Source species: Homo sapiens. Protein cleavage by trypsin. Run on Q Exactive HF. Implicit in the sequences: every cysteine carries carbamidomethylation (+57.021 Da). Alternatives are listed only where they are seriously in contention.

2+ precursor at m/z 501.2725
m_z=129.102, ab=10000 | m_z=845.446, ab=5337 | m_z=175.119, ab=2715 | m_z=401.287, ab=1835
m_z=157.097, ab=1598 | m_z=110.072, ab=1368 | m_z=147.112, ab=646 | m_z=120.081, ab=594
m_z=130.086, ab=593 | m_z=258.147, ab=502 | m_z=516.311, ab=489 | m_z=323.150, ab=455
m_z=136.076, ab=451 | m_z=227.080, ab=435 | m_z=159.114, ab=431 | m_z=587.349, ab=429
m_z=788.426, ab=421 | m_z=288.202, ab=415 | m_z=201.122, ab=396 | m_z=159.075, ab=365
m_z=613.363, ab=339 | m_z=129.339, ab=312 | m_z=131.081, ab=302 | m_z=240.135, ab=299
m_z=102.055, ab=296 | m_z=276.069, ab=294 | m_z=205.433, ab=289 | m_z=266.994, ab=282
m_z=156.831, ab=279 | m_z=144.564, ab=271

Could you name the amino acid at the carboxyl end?
That is arginine (R).

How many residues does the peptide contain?
Residues: 11.

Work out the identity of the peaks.
y1 +R 175.119; y2 +I 288.202; y3 +L 401.287; y4 +D 516.311; y5 +A 587.349; y8 +GGS 788.426; y9 +G 845.446; b2 +GV 157.097; a2 129.102; int(SA-CO) 131.081; int(SA) 159.075

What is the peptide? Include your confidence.
GVGGGSADLIR
Match probability: 0.99
Lower-ranked matches: none

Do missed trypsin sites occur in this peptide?
It has none.

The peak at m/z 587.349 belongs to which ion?
Identity of m/z 587.349: y5 - the last 5 residues (ADLIR), charge 1+.